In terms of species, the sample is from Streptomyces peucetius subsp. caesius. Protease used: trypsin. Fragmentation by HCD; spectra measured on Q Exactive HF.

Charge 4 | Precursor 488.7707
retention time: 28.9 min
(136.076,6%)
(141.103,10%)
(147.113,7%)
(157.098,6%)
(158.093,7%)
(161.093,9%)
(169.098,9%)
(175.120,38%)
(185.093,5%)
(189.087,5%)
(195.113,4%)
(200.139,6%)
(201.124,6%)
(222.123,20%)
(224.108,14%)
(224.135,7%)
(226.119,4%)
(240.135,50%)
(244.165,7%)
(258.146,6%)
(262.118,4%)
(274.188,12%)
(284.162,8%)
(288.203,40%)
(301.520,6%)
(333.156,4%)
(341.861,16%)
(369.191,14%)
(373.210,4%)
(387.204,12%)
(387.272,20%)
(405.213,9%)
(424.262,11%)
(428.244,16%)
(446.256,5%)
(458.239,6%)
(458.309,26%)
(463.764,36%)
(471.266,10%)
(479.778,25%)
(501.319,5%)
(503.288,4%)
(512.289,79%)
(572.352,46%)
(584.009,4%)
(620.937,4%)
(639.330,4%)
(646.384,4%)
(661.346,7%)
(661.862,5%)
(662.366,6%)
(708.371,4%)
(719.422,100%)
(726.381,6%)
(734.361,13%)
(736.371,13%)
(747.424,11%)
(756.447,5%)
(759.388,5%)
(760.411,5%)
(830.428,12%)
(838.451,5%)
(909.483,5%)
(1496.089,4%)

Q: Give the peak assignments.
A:
- y10++, 512.289
- y2, 288.203
- y1, 175.120
- y9++, 463.764
- y8++, 428.244
- y10+++, 341.861
- b8, 830.428
- a2, 161.093
- b3-H2O, 284.162
- y5+++, 224.135
- y1-NH3, 158.093
- y13++ M+1, 662.366
- y14++, 726.381
- y9-NH3, 909.483
- y8-NH3, 838.451
- b2, 189.087
- y13++, 661.862
- b7, 759.388
- y10-H2O++, 503.288
- PAG internal, 226.119
- b4, 373.210

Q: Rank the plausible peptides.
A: TSLAKEEAVPAGAGRPEIR, 99%